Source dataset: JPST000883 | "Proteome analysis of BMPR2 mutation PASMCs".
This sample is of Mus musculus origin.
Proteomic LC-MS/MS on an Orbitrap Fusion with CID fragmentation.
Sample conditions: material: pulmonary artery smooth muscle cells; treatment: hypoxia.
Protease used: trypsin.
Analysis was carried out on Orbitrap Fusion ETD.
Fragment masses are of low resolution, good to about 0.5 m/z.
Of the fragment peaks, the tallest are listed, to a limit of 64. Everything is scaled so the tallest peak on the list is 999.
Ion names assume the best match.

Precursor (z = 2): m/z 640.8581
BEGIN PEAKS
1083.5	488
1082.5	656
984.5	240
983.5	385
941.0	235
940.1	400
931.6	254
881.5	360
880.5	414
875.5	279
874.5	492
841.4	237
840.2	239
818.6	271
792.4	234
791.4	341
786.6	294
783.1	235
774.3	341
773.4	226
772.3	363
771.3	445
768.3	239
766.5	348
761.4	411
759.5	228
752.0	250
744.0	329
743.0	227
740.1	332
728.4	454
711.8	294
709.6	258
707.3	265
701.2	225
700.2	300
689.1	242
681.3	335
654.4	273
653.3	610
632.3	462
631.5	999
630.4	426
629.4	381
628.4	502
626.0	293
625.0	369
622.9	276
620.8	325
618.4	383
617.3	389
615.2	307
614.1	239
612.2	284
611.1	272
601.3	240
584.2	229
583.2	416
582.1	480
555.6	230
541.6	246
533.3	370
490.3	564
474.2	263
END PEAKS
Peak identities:
  490.3 y4
  628.4 b6
  653.3 y5
  654.4 y5 isotope
  766.5 y6
  791.4 b7
  880.5 y7
  983.5 y8
  984.5 y8 isotope
  1082.5 y9
  1083.5 y9 isotope
Peptide: VVVCNLYPFVK (high, 99%)
Mods: none
Formula: C62H97N13O14S
Theoretical neutral mass: 1279.6999 Da
Error: +1.4 ppm
Matched intensity: 22%
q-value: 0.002
Protein match: Bifunctional purine biosynthesis protein ATIC (Atic, Q9CWJ9)
Location: 98-108
Organism: Mus musculus
Neutral mass: 1279.702 Da
Stretches of unproven order: P8-K11